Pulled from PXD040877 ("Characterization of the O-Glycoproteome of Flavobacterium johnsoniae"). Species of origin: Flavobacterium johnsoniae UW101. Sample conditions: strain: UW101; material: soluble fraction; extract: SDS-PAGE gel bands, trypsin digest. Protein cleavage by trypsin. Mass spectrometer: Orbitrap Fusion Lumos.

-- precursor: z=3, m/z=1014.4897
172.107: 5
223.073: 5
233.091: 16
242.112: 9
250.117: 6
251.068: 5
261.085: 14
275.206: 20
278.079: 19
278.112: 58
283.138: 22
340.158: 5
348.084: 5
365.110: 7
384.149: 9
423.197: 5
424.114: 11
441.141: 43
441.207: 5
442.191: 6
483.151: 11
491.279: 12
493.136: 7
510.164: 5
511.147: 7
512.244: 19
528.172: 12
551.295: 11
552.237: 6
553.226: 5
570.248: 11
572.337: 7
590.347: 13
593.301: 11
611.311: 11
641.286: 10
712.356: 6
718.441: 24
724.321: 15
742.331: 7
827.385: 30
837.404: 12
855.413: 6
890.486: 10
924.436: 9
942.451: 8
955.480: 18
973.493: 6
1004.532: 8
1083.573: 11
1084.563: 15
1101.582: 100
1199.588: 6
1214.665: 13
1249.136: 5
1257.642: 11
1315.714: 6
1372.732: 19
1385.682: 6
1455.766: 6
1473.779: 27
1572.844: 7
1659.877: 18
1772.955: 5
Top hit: YNM[Dioxidation]SPGQGTEATISVTGTLPNGDKVTDKK - fairly high
Mods: dioxidation on M3 | Theoretical neutral mass: 3040.4659 Da | Mass error: -6.1 ppm | Bond coverage: 17 of 28 | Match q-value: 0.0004 | Measured neutral mass: 3040.447 Da | Order not shown by the fragments: Y1-N2, P5-T12, G22-D23, T26-D27
Peak assignments: {"275.206": "y2", "491.279": "y4", "590.347": "y5", "718.441": "y6", "890.486": "y8", "1004.532": "y9", "1101.582": "y10", "551.295": "y10^2", "1214.665": "y11", "1315.714": "y12", "1372.732": "y13", "1473.779": "y14", "1572.844": "y15", "1659.877": "y16", "1772.955": "y17", "1257.642": "y25^2", "278.112": "b2", "441.141": "b3", "528.172": "b4", "572.337": "y5-H2O", "1083.573": "y10-H2O", "1084.563": "y10-NH3", "1455.766": "y14-H2O", "1249.136": "y25-NH3^2", "261.085": "b2-NH3", "424.114": "b3-NH3", "510.164": "b4-H2O", "511.147": "b4-NH3", "250.117": "a2", "223.073": "int. M[Dioxidation]S-CO", "242.112": "int. SPG", "251.068": "int. M[Dioxidation]S", "278.079": "int. NM[Dioxidation]", "283.138": "int. PGQ", "340.158": "int. PGQG", "365.110": "int. NM[Dioxidation]S", "384.149": "int. PNGD", "441.207": "int. PGQGT", "512.244": "int. PNGDK", "570.248": "int. PGQGTE", "611.311": "int. PNGDKV"}